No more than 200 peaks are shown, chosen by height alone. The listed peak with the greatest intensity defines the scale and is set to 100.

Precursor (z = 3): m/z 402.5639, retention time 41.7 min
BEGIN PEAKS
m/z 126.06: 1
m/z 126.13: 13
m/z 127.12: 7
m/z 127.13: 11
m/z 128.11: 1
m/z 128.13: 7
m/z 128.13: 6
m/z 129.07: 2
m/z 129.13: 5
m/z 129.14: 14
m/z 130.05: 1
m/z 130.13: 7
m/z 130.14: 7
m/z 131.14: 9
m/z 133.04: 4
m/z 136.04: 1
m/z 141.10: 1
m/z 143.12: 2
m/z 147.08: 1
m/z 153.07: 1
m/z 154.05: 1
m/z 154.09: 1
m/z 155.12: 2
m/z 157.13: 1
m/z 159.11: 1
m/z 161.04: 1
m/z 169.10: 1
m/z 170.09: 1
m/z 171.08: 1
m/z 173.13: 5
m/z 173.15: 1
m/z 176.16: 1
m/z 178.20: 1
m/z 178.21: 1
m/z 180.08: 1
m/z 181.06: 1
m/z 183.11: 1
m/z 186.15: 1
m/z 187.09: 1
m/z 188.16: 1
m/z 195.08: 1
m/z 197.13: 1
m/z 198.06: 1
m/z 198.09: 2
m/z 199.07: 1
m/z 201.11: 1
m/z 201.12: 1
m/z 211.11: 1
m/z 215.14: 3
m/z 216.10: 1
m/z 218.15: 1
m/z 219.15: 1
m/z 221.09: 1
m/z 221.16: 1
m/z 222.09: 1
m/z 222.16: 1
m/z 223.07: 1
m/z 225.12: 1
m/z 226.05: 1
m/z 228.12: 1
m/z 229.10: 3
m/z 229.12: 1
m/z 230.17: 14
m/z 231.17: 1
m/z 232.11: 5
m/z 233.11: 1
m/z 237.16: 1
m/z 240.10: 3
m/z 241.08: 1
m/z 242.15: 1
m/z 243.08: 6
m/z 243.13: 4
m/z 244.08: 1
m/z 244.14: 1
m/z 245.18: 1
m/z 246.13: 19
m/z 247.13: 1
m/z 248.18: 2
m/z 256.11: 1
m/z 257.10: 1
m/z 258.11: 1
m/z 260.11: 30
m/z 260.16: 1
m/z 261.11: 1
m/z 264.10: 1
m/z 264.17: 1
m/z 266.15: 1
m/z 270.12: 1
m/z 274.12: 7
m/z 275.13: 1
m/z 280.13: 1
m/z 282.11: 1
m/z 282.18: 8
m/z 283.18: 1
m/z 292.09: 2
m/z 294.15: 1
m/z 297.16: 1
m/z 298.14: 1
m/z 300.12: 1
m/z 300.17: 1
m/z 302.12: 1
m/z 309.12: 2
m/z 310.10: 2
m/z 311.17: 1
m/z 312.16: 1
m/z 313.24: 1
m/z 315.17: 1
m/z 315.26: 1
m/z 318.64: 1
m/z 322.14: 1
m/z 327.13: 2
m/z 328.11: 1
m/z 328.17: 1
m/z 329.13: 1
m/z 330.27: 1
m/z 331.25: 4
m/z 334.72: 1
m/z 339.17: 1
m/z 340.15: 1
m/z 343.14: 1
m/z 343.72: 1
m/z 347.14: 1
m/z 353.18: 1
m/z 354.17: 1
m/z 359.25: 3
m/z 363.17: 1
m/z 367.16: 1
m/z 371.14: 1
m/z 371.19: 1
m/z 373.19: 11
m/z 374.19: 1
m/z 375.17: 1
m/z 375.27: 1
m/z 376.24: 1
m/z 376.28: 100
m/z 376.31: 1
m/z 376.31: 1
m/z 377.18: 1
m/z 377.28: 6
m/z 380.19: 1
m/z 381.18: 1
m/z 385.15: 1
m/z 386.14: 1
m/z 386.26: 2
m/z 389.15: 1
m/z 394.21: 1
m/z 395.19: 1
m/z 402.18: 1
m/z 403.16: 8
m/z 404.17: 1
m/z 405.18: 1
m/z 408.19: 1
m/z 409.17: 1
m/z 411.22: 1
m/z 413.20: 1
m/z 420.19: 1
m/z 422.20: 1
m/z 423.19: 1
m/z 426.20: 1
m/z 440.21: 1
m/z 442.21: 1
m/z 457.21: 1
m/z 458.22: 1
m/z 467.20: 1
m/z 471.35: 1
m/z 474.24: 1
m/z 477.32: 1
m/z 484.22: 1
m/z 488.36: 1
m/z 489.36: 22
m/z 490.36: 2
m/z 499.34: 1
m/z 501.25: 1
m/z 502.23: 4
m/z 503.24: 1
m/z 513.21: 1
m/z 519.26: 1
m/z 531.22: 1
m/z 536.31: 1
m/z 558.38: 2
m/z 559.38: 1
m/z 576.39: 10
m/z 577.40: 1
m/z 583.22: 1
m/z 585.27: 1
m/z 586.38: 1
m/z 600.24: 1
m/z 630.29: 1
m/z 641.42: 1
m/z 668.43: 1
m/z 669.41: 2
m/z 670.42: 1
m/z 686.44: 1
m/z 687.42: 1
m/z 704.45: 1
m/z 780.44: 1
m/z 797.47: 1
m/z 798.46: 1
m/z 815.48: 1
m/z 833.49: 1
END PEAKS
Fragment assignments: reporter ion at 126.13; reporter ion at 127.12; reporter ion at 127.13; reporter ion at 128.13; reporter ion at 128.13; reporter ion at 129.13; reporter ion at 129.14; reporter ion at 130.13; reporter ion at 130.14; reporter ion at 131.14; imm C(cam) at 133.04; internal SL-CO at 173.13; internal SL-H2O at 183.11; internal QS-H2O at 198.09; internal SL at 201.12; internal LE-CO at 215.14; internal QS at 216.10; internal LE-H2O at 225.12; intact tag at 230.17; intact tag isotope at 231.17; a2 at 232.11; a2 isotope at 233.11; internal EQ-H2O at 240.10; internal LE at 243.13; internal LE isotope at 244.14; y2 2+ at 245.18; internal C(cam)L-CO at 246.13; internal C(cam)L-CO isotope at 247.13; internal EQ at 258.11; b2 at 260.11; b2 isotope at 261.11; internal C(cam)L at 274.12; internal C(cam)L isotope at 275.13; y4-H2O 2+ at 343.72; internal LEQ-H2O at 353.18; y1-NH3 at 359.25; internal LEQ at 371.19; b3 at 373.19; b3 isotope at 374.19; y1 at 376.28; internal C(cam)LE-H2O at 385.15; internal C(cam)LE at 403.16; internal C(cam)LE isotope at 404.17; internal LEQS at 458.22; y2-H2O at 471.35; a4 at 474.24; b4-H2O at 484.22; y2 at 489.36; y2 isotope at 490.36; b4 at 502.23; b4 isotope at 503.24; internal C(cam)LEQ at 531.22; y3-H2O at 558.38; y3-H2O isotope at 559.38; y3 at 576.39; y3 isotope at 577.40; b5 at 630.29; y4-H2O at 686.44; y4-NH3 at 687.42; y4 at 704.45; y5-H2O at 815.48; y5 at 833.49
Match: VC(cam)LEQSLK(tmt)
Certainty: 99%
Intensity explained: 76%
Bond coverage: 6 of 7
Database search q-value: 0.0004
Measured neutral mass: 1204.670 Da
Residues whose order the peaks leave open: V1-C2

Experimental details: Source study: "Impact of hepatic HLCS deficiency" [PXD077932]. Organism: Mus musculus. Sample details: run type: fraction series; material: liver; genotype: Hlcs floxed; time: 24 h fasted; tmt mix: eGFP-injected control and iCre-injected Hlcs liver knockout; fraction: 17. Proteins were digested with trypsin. The spectra come from Orbitrap Fusion Lumos, and fragmentation was by HCD.